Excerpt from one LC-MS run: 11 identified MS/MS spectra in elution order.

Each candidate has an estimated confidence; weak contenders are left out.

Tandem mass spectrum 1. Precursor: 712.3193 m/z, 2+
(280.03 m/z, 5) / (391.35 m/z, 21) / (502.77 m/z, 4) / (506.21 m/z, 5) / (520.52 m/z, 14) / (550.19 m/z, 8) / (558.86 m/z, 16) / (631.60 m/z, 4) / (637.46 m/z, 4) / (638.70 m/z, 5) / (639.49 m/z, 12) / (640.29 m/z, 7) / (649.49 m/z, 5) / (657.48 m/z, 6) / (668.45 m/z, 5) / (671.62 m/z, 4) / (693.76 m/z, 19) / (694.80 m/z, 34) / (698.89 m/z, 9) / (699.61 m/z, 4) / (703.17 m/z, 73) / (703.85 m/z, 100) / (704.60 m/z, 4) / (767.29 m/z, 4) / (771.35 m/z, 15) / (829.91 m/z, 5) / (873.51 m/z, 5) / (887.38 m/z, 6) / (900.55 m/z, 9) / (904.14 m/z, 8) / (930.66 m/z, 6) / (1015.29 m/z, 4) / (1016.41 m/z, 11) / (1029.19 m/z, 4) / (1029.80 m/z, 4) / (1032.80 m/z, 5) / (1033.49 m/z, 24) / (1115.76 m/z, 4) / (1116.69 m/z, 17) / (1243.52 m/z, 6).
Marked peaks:
391.35,y3
520.52,y4
657.48,y5
771.35,y6
900.55,y7
1116.69,y9
558.86,y9^2
767.29,b6
1033.49,b8
1243.52,b10
639.49,y5-18
506.21,b4-18
887.38,b7-17
1016.41,b8-17
280.03,a2
703.17,parent-18^2
What it could be: {"C(cam)FSEENHEPLR(+6)": 0.99}
Chemical formula: C53[13C]6H88N18O21S

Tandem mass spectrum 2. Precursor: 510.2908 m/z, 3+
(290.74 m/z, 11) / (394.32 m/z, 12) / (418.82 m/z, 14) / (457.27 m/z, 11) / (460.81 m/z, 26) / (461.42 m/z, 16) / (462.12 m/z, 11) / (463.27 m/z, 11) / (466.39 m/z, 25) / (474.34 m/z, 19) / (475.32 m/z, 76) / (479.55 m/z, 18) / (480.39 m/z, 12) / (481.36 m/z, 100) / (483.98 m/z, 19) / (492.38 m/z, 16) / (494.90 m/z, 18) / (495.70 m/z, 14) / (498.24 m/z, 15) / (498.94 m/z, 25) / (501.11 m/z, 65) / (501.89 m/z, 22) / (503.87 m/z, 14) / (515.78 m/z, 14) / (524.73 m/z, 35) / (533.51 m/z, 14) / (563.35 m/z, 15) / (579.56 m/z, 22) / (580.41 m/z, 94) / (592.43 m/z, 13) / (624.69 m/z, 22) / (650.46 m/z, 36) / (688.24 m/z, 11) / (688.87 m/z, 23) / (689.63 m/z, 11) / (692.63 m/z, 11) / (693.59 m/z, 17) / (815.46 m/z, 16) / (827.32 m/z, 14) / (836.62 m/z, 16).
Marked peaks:
394.32,y3
481.36,y4
580.41,y5
693.59,y6
592.43,b5
836.62,b7
418.82,b7^2
475.32,b8^2
524.73,b9^2
688.87,b12^2
What it could be: {"SK(+6)QLEDELVSLQK(+6)": 0.99}
Chemical formula: C53[13C]12H113N17O24

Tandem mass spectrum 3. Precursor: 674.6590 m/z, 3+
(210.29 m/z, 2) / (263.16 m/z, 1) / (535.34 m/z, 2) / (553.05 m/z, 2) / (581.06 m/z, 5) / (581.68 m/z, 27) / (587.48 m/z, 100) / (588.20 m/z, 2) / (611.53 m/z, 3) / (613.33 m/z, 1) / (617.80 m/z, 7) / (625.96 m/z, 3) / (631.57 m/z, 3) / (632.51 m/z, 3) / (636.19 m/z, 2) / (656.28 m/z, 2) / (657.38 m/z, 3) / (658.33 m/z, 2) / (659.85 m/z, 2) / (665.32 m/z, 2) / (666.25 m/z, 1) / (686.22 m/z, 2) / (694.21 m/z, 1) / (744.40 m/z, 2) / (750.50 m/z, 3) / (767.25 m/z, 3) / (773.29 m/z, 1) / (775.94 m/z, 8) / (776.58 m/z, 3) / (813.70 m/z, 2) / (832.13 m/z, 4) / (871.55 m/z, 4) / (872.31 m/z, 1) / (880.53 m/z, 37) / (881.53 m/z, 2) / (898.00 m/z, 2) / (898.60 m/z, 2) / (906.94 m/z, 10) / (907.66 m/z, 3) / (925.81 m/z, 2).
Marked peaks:
535.34,y5
636.19,y6
553.05,y10^2
750.50,y13^2
832.13,y14^2
880.53,y15^2
587.48,y15^3
906.94,b15^2
871.55,y15-18^2
581.68,y15-18^3 or y15-17^3
What it could be: {"FDPYEHEALFHTPVEGK(+6)": 0.99}
Chemical formula: C88[13C]6H130N22O28

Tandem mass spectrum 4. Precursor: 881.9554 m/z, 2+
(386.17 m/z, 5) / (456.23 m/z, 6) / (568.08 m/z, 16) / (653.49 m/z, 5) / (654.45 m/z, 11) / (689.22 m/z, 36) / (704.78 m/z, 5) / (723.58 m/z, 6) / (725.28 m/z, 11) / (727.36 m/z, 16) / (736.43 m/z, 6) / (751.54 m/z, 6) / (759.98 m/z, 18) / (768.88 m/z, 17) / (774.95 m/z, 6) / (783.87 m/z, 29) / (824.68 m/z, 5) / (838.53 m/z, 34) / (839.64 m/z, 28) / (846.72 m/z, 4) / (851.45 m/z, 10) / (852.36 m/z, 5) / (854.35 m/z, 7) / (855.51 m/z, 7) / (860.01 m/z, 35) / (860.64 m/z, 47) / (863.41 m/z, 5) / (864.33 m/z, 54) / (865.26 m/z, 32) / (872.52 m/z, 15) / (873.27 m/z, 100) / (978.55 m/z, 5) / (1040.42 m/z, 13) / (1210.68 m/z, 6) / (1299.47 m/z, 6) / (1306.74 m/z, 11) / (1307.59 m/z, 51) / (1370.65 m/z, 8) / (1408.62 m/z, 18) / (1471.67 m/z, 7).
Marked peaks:
725.28,y6
854.35,y7
1040.42,y8
1210.68,y10
1307.59,y11
654.45,y11^2
1408.62,y12
704.78,y12^2
768.88,y13^2
456.23,b4
723.58,b7
759.98,y13-18^2
873.27,parent-18^2
What it could be: {"IIQTPGLWESENQNK(+6)": 0.99}
Chemical formula: C71[13C]6H121N21O26

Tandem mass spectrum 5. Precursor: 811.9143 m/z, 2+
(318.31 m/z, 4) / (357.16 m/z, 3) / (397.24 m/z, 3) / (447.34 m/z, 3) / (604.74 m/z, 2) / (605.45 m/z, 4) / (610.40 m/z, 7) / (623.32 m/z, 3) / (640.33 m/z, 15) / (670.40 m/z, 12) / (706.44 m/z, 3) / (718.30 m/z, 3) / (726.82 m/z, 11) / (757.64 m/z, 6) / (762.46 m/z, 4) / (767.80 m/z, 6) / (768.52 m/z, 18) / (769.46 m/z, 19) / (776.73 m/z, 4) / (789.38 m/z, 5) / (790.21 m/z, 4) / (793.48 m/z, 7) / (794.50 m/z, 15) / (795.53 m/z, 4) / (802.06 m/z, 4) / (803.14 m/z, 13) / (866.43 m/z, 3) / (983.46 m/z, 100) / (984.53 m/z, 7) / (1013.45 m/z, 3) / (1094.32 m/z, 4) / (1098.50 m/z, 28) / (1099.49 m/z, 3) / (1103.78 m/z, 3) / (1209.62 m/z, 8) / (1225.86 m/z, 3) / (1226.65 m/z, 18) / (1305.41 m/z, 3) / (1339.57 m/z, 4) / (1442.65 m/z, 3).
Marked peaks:
318.31,y2
447.34,y3
610.40,y4
757.64,y5
983.46,y7
1098.50,y8
1226.65,y9
1339.57,y10
670.40,y10^2
726.82,y11^2
762.46,y12^2
397.24,b4
640.33,b6
866.43,b8
1013.45,b9
1442.65,b12
1209.62,y9-17
623.32,b6-17
803.14,parent-18^2
984.53,y7 13C
1099.49,y8 13C
What it could be: {"VALLQDPEFYEHR(+6)": 0.99}
Chemical formula: C68[13C]6H109N19O22

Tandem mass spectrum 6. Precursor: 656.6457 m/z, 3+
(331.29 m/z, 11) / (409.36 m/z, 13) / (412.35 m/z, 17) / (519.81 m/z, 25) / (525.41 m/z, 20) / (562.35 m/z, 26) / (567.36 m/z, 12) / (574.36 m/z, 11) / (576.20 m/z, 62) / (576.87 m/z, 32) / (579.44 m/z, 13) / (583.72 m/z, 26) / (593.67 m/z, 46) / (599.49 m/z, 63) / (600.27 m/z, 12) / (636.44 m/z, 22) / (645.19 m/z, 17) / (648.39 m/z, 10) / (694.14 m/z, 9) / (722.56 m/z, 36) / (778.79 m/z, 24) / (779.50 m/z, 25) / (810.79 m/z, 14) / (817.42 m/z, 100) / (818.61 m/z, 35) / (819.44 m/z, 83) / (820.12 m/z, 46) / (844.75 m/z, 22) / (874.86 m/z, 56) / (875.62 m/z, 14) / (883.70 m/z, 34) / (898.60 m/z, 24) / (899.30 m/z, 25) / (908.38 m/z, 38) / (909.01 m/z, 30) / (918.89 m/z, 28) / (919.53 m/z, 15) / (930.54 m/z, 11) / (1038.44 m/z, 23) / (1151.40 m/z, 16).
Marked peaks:
412.35,y3
525.41,y4
817.42,y6
409.36,y6^2
930.54,y7
819.44,y14^2
883.70,y15^2
918.89,y16^2
331.29,b3
1038.44,b10
519.81,b10^2
1151.40,b11
576.20,b11^2
722.56,b13^2
778.79,b14^2
844.75,b15^2
908.38,b16^2
567.36,b11-18^2
636.44,b6 or y5-18
818.61,y6 13C
What it could be: {"MAQPAHASDEIYEIMQK(+6)": 0.99}
Chemical formula: C78[13C]6H132N22O28S2

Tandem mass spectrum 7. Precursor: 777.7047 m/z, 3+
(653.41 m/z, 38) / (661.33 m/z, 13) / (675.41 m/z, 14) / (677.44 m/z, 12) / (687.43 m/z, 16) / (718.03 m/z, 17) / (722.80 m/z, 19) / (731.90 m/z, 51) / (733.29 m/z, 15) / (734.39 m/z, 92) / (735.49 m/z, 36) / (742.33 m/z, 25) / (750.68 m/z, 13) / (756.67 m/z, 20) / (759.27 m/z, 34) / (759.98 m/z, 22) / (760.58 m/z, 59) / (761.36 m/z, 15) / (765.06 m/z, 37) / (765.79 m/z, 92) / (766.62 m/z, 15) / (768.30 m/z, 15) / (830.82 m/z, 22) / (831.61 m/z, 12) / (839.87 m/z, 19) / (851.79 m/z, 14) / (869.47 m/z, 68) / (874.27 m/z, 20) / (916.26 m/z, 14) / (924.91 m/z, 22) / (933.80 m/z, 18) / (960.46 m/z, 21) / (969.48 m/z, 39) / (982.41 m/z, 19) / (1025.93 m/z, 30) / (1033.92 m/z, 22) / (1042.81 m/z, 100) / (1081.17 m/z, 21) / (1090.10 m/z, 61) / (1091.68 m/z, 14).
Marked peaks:
653.41,y6
869.47,y8
982.41,y9
1042.81,y18^2
675.41,b11^2
731.90,b12^2
839.87,b14^2
933.80,b16^2
1025.93,b18^2
1090.10,b19^2
1081.17,b19-18^2
960.46,b17-18^2 or y17-18^2
969.48,y17^2 or b17^2
What it could be: {"FVFTPHMEAEC(cam)LSESTALQK(+6)": 0.90}
Chemical formula: C96[13C]6H157N25O33S2

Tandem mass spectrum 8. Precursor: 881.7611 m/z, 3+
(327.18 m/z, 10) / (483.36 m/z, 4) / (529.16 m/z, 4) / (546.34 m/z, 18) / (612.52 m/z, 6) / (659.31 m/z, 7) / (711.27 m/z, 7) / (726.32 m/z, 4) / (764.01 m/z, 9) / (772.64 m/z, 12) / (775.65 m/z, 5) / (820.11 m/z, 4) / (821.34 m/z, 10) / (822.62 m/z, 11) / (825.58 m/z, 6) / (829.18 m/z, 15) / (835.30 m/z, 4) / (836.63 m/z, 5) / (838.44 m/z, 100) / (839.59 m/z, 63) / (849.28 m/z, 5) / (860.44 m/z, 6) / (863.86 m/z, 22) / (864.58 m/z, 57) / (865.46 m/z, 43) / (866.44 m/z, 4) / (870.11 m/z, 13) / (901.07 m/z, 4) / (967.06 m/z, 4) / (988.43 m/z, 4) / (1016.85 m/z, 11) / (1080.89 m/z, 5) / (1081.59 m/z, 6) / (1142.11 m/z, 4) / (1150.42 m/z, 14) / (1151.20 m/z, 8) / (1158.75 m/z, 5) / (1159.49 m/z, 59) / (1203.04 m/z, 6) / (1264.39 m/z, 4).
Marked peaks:
327.18,y3
483.36,y5
612.52,y6
711.27,y7
825.58,y8
988.43,y9
764.01,b14^2
967.06,b17^2
1016.85,b18^2
1159.49,b21^2
901.07,b16-18^2
What it could be: {"HVWLGETINGGSQFEYNVEGVSSK(+6)": 0.90}
Chemical formula: C111[13C]6H173N31O39

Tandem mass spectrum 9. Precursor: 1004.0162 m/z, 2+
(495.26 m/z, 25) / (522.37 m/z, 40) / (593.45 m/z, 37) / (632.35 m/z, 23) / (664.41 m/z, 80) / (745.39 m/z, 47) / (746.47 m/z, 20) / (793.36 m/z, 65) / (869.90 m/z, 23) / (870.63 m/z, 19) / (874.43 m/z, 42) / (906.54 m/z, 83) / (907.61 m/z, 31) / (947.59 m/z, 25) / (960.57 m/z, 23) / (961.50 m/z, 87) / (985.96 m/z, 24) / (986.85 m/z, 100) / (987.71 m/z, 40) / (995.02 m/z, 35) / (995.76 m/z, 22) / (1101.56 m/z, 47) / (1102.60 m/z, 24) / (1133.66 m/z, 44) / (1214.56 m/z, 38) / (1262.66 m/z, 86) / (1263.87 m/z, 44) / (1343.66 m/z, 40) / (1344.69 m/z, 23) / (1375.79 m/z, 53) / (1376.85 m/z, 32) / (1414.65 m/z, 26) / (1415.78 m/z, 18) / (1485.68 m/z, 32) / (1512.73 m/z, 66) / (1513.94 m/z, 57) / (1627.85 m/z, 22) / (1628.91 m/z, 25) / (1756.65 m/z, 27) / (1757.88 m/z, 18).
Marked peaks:
522.37,y5
593.45,y6
664.41,y7
793.36,y8
906.54,y9
1133.66,y11
1262.66,y12
1375.79,y13
1512.73,y14
1627.85,y15
947.59,y17^2
495.26,b4
632.35,b5
745.39,b6
874.43,b7
1101.56,b9
1214.56,b10
1343.66,b11
1414.65,b12
1485.68,b13
995.02,parent-18^2
746.47,b6 13C
907.61,y9 13C
1102.60,b9 13C
1344.69,b11 13C
1376.85,y13 13C
1415.78,b12 13C
1628.91,y15 13C
What it could be: {"LHEDHLEQVLEAAAQAAR(+6)": 0.99}
Chemical formula: C79[13C]6H137N27O29

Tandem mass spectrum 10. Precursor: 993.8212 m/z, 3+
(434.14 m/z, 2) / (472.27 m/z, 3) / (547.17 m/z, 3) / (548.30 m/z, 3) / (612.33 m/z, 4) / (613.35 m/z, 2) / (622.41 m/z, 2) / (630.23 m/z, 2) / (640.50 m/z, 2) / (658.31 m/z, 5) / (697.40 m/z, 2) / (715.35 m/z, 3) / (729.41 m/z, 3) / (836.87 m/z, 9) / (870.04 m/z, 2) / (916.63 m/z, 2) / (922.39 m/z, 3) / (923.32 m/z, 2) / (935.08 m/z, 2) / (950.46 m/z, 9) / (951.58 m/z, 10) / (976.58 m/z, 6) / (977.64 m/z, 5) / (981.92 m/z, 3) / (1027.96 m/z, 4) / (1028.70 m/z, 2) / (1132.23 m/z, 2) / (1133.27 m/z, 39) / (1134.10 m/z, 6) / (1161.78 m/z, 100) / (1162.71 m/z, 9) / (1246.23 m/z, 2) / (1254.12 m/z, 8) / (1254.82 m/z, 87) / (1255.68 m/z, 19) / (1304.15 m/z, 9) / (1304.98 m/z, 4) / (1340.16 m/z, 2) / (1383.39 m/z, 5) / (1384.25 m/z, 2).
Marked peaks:
935.08,y17^2
1027.96,y19^2
1133.27,y21^2
1161.78,y22^2
1254.82,y23^2
836.87,y23^3
1304.15,y24^2
1383.39,y26^2
472.27,b5
658.31,b6
715.35,b7
950.46,y27-18^3 or y27-17^3
What it could be: {"ITSAVWGPLGEC(cam)VIAGHESGELNQYSAK(+6)": 0.90}
Chemical formula: C124[13C]6H201N35O43S

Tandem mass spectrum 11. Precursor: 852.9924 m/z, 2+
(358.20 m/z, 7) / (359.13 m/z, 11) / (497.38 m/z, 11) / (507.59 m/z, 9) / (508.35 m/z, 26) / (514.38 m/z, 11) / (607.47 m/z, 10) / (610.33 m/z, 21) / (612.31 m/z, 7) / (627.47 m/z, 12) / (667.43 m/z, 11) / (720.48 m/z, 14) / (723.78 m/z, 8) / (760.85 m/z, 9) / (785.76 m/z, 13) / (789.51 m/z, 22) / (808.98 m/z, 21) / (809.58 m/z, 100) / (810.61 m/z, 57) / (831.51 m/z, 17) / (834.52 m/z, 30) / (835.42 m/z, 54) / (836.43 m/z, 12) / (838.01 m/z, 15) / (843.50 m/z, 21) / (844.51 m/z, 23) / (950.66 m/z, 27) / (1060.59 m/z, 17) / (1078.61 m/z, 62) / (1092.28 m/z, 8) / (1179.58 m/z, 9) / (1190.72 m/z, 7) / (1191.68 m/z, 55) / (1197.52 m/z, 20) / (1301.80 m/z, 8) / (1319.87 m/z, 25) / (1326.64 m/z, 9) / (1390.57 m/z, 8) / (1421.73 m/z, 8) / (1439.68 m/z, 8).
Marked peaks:
508.35,y4
607.47,y5
720.48,y6
950.66,y8
1078.61,y9
1191.68,y10
1319.87,y11
514.38,b5
627.47,b6
1197.52,b11
1326.64,b12
1439.68,b13
831.51,y7-18
1060.59,y9-18
1301.80,y11-18
497.38,b5-17
610.33,b6-17
1179.58,b11-18
1421.73,b13-18
358.20,a4
What it could be: {"ISNAQLQTELVEILK(+6)": 0.99}
Chemical formula: C69[13C]6H131N19O25

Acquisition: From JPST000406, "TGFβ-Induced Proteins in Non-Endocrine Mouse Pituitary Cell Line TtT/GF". The sample material stems from Mus musculus. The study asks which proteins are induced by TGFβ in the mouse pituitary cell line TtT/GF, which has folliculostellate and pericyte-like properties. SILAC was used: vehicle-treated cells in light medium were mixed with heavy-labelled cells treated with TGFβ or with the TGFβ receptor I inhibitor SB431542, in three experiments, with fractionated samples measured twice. enzyme=trypsin. Instrument used: LTQ Orbitrap. Fragment masses are of low resolution, good to about 0.5 m/z.